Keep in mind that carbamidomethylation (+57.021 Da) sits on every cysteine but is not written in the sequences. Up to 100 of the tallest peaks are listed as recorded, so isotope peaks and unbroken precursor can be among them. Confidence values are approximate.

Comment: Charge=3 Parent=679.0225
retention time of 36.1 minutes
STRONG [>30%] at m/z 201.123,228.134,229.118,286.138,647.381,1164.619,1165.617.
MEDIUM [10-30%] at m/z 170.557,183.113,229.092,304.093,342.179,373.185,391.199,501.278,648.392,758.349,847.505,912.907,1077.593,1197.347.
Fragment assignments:
* 647.381 = y(5)
* 847.505 = y(7) +SL
* 1077.593 = y(9) +TE
* 1164.619 = y(10) +S
* 229.118 = b(2) +ID
* 286.138 = b(3) +G
* 758.349 = b(7)
* 201.123 = a(2)
* 228.134 = int LN
* 229.092 = int NN
* 304.093 = int DGM
* 342.179 = int LNN
* 373.185 = int PFQ
* 501.278 = int PFQK
* 1165.617 = y(10) 13C
Possible sequences:
  IDGMLNNISTESLPFQKK - highly likely, 90%
Modifications: none
Calculated mass: 2034.0456 Da
Error: +0.0 ppm
Intensity explained: 83%
Cleavages seen: 7 of 17
Measured neutral mass: 2034.046 Da

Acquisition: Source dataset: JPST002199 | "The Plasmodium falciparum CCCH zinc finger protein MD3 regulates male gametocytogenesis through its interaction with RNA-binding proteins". Experimental condition: organism: Plasmodium falciparum. Protease: trypsin. Fragmentation method: HCD.